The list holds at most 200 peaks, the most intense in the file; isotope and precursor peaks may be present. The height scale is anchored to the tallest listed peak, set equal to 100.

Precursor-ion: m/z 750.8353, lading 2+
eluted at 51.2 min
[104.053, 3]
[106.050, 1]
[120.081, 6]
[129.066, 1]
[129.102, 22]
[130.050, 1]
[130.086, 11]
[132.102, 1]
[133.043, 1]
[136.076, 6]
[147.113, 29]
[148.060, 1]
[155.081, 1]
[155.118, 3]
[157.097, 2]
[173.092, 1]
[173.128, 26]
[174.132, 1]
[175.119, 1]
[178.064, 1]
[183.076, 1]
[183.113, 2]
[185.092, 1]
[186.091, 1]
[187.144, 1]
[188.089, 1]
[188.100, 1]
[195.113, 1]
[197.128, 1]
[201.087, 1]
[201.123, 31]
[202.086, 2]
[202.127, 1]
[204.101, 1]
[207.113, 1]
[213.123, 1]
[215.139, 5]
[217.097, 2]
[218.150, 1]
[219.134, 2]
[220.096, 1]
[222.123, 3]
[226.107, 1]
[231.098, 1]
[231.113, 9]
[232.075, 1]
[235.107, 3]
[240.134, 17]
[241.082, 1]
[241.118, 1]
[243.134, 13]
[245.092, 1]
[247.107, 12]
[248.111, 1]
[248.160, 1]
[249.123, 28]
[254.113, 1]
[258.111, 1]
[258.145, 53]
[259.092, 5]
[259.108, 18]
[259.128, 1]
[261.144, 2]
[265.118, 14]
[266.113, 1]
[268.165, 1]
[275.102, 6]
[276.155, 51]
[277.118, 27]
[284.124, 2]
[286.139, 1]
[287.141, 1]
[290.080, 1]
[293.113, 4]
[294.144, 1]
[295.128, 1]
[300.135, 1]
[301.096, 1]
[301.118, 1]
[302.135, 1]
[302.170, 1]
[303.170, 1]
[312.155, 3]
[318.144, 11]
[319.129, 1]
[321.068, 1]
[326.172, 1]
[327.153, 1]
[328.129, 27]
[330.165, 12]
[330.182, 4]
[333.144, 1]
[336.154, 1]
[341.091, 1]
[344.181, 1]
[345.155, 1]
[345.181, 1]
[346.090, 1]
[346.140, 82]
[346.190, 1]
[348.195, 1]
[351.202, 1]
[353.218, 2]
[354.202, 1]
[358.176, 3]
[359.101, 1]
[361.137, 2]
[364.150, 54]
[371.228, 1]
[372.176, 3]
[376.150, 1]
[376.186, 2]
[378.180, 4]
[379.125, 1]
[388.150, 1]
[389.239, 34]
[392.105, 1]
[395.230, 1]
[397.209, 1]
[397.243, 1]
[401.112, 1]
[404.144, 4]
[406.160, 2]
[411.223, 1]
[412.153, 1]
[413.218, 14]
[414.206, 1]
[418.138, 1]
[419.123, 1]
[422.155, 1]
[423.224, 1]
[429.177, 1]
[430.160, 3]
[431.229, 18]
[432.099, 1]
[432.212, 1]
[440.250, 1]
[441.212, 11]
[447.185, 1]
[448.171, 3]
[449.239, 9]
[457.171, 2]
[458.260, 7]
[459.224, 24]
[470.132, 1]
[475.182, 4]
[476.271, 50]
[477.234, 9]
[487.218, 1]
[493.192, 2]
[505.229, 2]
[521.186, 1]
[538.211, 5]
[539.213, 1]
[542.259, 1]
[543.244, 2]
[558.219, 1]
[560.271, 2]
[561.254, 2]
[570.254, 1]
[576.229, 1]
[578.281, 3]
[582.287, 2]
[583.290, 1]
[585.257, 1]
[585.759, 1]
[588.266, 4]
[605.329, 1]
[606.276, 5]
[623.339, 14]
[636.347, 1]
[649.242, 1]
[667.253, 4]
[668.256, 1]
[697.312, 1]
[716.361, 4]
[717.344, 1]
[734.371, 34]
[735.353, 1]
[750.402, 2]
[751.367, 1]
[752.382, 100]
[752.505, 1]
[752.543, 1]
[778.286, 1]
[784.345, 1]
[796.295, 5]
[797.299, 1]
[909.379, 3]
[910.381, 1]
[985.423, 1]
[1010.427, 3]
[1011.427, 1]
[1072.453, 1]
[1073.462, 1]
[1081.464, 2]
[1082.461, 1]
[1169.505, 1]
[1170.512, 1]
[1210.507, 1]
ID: SLMPSSNSDGNYTK, possible, 40%
Observed mass: 1499.656 Da
Labelled peaks:
201.123 b2
147.113 y1
173.128 a2
129.102 y1-H2O
130.086 y1-NH3
136.076 immonium Y
104.053 immonium M
582.287 y5
183.113 b2-H2O
1169.505 y11
1072.453 y10
585.257 y11^2
985.423 y9
248.160 y2
784.345 y7
1170.512 y11 isotope
202.127 b2 isotope
411.223 y3
174.132 a2 isotope
697.312 y6
1073.462 y10 isotope
585.759 y11^2 isotope
583.290 y5 isotope

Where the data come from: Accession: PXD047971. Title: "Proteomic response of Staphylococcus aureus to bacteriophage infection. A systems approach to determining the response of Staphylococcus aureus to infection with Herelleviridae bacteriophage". The sample originates from Staphylococcus aureus. Conditions of this sample: strain: SA191REV (sequence type 239); material: cells; medium: LB. The peptides result from digestion with trypsin. Instrument of acquisition: Q Exactive HF.